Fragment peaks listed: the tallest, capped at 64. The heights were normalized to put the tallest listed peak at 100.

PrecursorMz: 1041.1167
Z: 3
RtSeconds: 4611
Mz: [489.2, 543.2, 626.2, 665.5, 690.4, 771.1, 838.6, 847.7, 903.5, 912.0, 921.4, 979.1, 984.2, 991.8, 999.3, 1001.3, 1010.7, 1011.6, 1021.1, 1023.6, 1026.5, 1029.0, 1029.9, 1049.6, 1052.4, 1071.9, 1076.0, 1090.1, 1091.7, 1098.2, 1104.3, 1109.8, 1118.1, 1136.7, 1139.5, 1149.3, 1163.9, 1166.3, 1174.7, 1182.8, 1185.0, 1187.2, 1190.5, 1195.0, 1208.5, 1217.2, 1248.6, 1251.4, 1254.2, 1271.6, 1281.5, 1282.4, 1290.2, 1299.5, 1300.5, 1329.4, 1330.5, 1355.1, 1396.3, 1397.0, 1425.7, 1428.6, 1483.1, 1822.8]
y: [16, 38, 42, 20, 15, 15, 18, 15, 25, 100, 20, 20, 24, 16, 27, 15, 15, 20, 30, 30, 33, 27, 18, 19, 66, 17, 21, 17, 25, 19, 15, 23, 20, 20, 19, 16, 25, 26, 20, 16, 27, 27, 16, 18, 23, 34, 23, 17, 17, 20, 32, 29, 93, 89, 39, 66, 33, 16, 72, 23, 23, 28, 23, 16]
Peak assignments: 489.2 (y_4), 543.2 (b_3), 626.2 (y_5), 771.1 (y_12(2+)), 847.7 (b_13(2+)), 912.0 (y_15(2+)), 921.4 (b_6), 991.8 (y_16(2+)), 1026.5 (b_16-18(2+) or y_17-18(2+)), 1052.4 (b_7 or y_8), 1104.3 (b_17(2+)), 1136.7 (y_19(2+)), 1139.5 (b_8), 1166.3 (y_9), 1248.6 (b_19(2+)), 1290.2 (y_21(2+)), 1299.5 (b_9), 1300.5 (b_9 iso1), 1329.4 (y_10), 1330.5 (y_10 iso1), 1396.3 (y_23(2+)), 1425.7 (b_22(2+)), 1428.6 (y_11), 1822.8 (y_15)
Likeliest peptide: [TMT6plex]-TPDFC[Carbamidomethyl]AMSC[Carbamidomethyl]PPSLVYNHC[Carbamidomethyl]EHGC[Carbamidomethyl]PR 99%
Mods: a TMT 6/10/11-plex tag on the N-terminus, carbamidomethylation on C5, carbamidomethylation on C9, carbamidomethylation on C18 and carbamidomethylation on C22; Theoretical neutral mass: 3120.3336 Da; Explained intensity: 52%; Backbone bonds with an ion: 14 of 23; Protein: von Willebrand factor (VWF, P04275); Position in protein: 2195-2218; Protein's organism: Homo sapiens; Residues the ladder does not order: P2-D3, F4-C5, M7-S8, P10-S12, N16-H17, C18-E19, G21-C22, P23-R24

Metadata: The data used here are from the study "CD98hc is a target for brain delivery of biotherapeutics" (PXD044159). The sample derives from Homo sapiens. The protease used was trypsin. MS2 spectra: CID, acquired on Orbitrap Fusion. Fragments were measured at unit resolution, so match them within 0.5 m/z.